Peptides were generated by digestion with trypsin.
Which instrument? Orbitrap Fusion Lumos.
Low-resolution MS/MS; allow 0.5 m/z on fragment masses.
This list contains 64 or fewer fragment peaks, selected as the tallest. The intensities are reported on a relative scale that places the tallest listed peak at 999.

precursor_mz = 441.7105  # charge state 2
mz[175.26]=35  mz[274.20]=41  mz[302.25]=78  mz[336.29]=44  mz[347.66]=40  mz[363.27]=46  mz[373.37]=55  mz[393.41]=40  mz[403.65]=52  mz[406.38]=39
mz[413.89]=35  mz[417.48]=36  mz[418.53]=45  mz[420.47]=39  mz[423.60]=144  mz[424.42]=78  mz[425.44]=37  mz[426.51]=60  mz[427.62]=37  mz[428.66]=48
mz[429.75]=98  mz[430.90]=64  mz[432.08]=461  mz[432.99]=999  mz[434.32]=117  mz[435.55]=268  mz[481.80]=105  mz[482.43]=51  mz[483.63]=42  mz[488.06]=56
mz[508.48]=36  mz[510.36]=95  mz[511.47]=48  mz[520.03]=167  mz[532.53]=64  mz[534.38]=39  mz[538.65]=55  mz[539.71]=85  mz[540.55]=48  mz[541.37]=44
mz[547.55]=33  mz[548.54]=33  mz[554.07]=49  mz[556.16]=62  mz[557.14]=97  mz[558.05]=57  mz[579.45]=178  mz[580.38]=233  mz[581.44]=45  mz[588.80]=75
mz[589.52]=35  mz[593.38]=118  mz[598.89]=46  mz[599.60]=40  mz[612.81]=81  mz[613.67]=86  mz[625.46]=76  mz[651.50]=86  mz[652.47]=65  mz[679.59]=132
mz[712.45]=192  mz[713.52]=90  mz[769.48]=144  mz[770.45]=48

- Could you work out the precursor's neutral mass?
  881.406 Da, found by subtracting 1.00728 from the m/z and multiplying the difference by 2.

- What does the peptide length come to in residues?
  Its length is 8 residues.

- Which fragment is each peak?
  175.26 = y1; 363.27 = y3; 373.37 = b4; 432.99 = parent-H2O++; 510.36 = y4; 625.46 = y5; 651.50 = b6; 712.45 = y6; 713.52 = y6 iso1; 769.48 = y7; 770.45 = y7 iso1

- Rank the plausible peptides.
  1. LGSDFMGR, 0.99

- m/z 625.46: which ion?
  The peak at m/z 625.46 is the ion y5, which here means the last 5 residues (DFMGR), charge 1+.

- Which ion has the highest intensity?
  m/z 432.99 is due to parent-H2O++, that is, the whole peptide after loss of water.

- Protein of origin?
  Serine aminopeptidase S33 domain-containing protein (SELMODRAFT_123787, D8SSR8), residues 153 to 160.